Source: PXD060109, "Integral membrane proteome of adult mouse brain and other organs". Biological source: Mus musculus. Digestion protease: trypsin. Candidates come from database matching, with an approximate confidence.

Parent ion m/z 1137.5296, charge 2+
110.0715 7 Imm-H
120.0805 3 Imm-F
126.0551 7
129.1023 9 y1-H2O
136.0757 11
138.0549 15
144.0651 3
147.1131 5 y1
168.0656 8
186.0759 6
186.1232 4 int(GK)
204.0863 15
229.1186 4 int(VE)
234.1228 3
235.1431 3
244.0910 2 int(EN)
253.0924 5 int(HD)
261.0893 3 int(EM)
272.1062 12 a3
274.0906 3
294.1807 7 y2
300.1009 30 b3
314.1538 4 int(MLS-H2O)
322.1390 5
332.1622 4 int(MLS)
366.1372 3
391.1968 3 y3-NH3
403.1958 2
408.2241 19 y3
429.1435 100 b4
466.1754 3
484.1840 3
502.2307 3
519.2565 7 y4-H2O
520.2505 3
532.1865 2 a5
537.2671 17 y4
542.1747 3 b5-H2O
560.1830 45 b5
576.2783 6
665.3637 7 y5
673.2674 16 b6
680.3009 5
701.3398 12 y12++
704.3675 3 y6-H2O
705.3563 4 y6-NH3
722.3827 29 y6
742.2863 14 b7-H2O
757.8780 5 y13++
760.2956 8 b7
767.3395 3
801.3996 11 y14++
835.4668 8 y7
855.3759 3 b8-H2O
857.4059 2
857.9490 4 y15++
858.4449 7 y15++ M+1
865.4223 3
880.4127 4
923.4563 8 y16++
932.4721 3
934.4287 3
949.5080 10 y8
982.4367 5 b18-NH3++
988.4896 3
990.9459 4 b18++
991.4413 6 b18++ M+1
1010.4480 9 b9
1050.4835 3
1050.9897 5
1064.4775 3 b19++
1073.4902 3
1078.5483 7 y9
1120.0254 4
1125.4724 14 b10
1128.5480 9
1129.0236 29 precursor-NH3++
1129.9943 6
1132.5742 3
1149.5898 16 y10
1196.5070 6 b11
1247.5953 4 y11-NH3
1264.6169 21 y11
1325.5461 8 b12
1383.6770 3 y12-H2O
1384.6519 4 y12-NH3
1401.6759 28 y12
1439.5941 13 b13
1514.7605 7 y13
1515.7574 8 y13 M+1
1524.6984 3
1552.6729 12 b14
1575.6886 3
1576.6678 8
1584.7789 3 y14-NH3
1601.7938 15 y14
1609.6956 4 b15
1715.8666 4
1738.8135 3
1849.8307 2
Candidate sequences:
#1 C[Pyro-carbamidomethyl]GVEMLSLHDAENIGKENFK (confidence 70%)
Observed mass: 2273.045 Da